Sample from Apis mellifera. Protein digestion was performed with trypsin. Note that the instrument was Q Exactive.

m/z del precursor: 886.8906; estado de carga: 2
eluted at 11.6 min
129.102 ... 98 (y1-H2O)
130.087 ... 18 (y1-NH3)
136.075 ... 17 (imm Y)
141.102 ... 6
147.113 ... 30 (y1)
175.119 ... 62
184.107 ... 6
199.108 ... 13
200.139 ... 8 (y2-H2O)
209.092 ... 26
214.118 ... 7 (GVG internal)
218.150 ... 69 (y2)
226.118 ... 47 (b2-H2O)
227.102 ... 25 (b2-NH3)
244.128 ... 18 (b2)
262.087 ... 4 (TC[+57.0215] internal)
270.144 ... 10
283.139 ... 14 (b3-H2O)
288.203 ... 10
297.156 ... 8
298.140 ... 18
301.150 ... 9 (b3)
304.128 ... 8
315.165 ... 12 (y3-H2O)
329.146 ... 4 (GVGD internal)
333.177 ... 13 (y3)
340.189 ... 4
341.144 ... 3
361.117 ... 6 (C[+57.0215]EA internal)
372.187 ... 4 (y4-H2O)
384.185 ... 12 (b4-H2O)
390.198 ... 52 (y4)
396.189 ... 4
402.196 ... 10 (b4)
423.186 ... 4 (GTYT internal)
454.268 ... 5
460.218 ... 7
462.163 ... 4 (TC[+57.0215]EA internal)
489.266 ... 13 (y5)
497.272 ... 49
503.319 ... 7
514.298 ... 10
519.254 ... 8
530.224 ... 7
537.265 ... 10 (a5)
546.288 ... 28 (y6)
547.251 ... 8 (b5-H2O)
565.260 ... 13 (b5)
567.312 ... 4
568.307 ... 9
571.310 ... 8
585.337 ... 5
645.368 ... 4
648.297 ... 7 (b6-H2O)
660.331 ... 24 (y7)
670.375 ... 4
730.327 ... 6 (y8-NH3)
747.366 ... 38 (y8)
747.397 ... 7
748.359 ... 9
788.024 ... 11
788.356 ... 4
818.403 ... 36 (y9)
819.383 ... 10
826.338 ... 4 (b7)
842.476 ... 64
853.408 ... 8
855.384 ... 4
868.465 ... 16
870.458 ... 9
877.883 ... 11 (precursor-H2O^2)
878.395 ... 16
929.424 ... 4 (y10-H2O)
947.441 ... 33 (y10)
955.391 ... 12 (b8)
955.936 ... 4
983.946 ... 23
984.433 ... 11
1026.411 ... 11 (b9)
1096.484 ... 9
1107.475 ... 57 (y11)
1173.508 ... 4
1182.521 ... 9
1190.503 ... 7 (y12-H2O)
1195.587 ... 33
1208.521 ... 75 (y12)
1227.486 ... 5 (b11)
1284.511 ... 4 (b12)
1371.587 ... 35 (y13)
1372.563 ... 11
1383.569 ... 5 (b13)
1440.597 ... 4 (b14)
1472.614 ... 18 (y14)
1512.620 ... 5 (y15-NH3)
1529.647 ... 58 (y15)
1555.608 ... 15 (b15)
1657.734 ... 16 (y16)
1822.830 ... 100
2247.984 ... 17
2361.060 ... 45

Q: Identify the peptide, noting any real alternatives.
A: DKGTYTC[+57.0215]EASNGVGDAK
Reliability: almost certain, 99%
Alternatives: none in contention

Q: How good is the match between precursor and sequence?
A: Expected m/z 886.8914; deviation -0.9 ppm.